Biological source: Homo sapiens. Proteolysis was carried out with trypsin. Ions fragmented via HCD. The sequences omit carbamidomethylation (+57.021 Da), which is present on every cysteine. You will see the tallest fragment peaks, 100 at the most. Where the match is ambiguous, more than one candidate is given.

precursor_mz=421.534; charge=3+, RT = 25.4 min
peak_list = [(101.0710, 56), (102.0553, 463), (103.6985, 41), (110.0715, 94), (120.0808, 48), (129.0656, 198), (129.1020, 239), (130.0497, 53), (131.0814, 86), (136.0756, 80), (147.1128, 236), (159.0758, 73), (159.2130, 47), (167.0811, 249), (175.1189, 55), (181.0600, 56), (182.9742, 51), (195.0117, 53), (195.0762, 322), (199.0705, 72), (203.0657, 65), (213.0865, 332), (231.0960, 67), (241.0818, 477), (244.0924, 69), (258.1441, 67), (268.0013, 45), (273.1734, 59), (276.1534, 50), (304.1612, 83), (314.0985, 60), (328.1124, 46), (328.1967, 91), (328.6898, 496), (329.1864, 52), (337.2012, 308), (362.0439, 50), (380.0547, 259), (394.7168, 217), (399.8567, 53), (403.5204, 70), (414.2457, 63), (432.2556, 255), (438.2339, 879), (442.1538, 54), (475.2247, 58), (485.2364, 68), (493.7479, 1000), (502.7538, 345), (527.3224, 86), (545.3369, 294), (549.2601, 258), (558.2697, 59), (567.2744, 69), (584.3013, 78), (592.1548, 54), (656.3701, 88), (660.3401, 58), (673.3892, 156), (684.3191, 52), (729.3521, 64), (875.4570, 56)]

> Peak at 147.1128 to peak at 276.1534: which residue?
The peaks are 129.0406 apart, matching glutamate (E) with residue mass 129.0426.

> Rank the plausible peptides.
EEESDQIREK
Chance of being right: 99%

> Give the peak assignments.
imm. Q: 101.0710
a1: 102.0553
y1-H2O: 129.1020
y1: 147.1128
internal SD: 203.0657
a2: 231.0960
b2-H2O: 241.0818
internal DQ: 244.0924
y2-H2O: 258.1441
y4^2+: 273.1734
y2: 276.1534
y5-H2O^2+: 328.1967
y5-NH3^2+: 328.6898
y5^2+: 337.2012
y6^2+: 394.7168
y3-H2O: 414.2457
y3: 432.2556
y7^2+: 438.2339
y8-H2O^2+: 493.7479
y8^2+: 502.7538
y4-H2O: 527.3224
y4: 545.3369
y9-H2O^2+: 558.2697
y9^2+: 567.2744
y5-NH3: 656.3701
y7: 875.4570